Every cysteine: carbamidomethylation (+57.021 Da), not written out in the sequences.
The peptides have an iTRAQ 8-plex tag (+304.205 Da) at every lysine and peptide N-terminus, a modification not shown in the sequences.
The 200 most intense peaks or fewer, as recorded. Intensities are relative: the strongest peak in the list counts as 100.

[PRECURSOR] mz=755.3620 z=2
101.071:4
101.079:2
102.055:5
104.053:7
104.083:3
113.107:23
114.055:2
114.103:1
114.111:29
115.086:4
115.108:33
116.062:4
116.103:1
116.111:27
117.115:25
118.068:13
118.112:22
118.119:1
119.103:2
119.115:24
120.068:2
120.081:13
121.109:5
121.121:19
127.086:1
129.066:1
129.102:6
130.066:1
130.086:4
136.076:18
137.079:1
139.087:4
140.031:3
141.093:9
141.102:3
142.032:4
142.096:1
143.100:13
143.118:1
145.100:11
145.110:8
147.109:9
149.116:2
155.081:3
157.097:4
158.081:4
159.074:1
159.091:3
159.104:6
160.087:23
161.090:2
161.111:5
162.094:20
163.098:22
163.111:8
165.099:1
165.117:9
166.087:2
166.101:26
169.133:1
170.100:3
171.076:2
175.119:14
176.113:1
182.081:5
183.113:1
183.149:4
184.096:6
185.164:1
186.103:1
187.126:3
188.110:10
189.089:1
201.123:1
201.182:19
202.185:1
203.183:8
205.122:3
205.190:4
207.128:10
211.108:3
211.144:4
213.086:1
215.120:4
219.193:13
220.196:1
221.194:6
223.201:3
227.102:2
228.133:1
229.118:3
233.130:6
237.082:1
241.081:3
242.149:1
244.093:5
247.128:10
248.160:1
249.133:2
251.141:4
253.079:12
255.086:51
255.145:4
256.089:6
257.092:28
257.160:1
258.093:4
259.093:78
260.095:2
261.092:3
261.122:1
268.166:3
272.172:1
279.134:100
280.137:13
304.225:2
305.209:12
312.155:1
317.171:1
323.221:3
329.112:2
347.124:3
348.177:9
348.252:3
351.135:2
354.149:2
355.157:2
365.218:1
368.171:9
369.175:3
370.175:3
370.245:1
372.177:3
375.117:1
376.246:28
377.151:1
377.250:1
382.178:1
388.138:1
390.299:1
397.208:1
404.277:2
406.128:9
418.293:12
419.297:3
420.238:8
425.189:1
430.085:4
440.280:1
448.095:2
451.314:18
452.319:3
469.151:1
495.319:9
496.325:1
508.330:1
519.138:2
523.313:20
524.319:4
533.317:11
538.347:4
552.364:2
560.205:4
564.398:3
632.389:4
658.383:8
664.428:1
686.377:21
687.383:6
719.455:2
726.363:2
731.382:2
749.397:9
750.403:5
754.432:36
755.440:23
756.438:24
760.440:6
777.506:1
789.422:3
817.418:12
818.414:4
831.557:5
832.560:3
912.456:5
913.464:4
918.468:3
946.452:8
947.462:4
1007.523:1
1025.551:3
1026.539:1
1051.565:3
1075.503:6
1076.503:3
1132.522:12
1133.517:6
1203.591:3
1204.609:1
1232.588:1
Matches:
- AFYMEEGVPY (confident, 99%)
Precursor mass error: -4.6 ppm
Matched intensity: 37%
Protein: PDZ and LIM domain protein 7 (PDLIM7, Q9NR12)
Position in protein: 378-387
Species: Homo sapiens
Peptide ends: one end was not made by the enzyme
Annotation:
immonium E	102.055
immonium M	104.053
reporter ion	113.107
reporter ion	114.103
reporter ion	114.111
reporter ion	115.108
reporter ion	116.103
reporter ion	116.111
reporter ion	117.115
reporter ion	118.112
reporter ion	118.119
reporter ion	119.103
reporter ion	119.115
reporter ion	121.109
reporter ion	121.121
immonium Y	136.076
immonium Y M+1	137.079
y1	182.081
y2-H2O	261.122
y2	279.134
y2 M+1	280.137
cleaved tag	305.209
a1	348.252
b1	376.246
b1 M+1	377.250
a2	495.319
a2 M+1	496.325
b2	523.313
b2 M+1	524.319
a3	658.383
b3	686.377
b3 M+1	687.383
a4	789.422
b4	817.418
b4 M+1	818.414
a5	918.468
b5	946.452
b5 M+1	947.462
b6	1075.503
b6 M+1	1076.503
b7	1132.522
b7 M+1	1133.517

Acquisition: Derived from Homo sapiens. Tissue ground in liquid nitrogen, extracted in SDS/DTT/Tris buffer at 95 °C with sonication, tryptic digestion, iTRAQ labelling, LC-MS/MS on a Q Exactive. Conditions of this sample: material: uterosacral ligament connective tissue. The digestion used trypsin. Instrument used: Q Exactive.